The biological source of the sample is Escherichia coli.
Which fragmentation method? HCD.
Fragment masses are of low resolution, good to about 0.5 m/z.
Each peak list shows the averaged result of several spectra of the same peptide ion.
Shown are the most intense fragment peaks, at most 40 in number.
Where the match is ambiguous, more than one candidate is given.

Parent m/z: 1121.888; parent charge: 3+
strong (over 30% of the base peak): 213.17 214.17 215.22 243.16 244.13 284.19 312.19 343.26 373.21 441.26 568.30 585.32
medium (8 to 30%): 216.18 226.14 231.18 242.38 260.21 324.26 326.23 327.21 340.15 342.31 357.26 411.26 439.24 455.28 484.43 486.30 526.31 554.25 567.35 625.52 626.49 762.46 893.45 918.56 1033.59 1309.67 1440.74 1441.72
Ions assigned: y2 +IK 260.21 | y3 +L 373.21 | y8 918.56 | y9 +D 1033.59 | y11 +YI 1309.67 | y12 +M 1440.74 | b2 +EI 243.16 | b3 +V 342.31 | b5 +NE 585.32 | b2-NH3 226.14 | b3-H2O 324.26 | b4-NH3 439.24 | b5-H2O 567.35 | b5-NH3 568.30 | a2 215.22 | y12 isotope 1441.72
Assignment: EIVNEIATEYPDVELAHMYIDNATMQLIK 90%
Mods: none | Elemental formula: C149H235N35O49S2 | Backbone bonds with an ion: 9 of 28 | Residues whose order the peaks leave open: E1-I2, N4-E5, I6-H17, Y19-I20, N22-Q26, I28-K29